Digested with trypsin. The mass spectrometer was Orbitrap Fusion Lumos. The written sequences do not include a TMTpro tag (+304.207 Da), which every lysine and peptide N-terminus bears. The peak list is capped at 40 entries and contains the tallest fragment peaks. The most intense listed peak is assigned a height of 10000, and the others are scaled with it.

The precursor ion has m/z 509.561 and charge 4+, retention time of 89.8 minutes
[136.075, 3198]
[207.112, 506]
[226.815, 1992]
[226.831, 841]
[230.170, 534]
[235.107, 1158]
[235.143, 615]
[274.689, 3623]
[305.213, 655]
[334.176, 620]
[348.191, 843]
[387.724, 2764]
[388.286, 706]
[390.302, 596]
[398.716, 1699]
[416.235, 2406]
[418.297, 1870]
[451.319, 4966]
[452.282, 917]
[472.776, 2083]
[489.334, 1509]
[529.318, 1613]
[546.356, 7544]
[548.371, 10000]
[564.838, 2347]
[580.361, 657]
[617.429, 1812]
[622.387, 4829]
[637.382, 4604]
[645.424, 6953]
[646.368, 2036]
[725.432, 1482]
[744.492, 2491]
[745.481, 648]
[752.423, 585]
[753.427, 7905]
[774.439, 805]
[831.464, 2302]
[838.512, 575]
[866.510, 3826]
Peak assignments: 136.075 -> imm(Y), 207.112 -> internal-YA-CO, 235.107 -> internal-YA, 305.213 -> cleaved tag, 334.176 -> internal-VYA, 348.191 -> internal-YAL, 387.724 -> y4++, 390.302 -> a1, 416.235 -> y5++, 418.297 -> b1, 451.319 -> y1, 472.776 -> y6++, 489.334 -> b2, 529.318 -> y7++, 546.356 -> b3, 564.838 -> y8++, 580.361 -> y2, 617.429 -> a4, 637.382 -> y3, 645.424 -> b4, 646.368 -> y9++, 744.492 -> b5, 774.439 -> y4, 831.464 -> y5
Call: LAGVVYALIGHGEK [strong, 85%]; LAGVVYALLGHGEK [very weak, 10%]
Formula: C82[13C]14H157N19[15N]4O24
Monoisotopic mass: 2034.2123 Da
Intensity explained: 58%
Backbone bonds with an ion: 13 of 13
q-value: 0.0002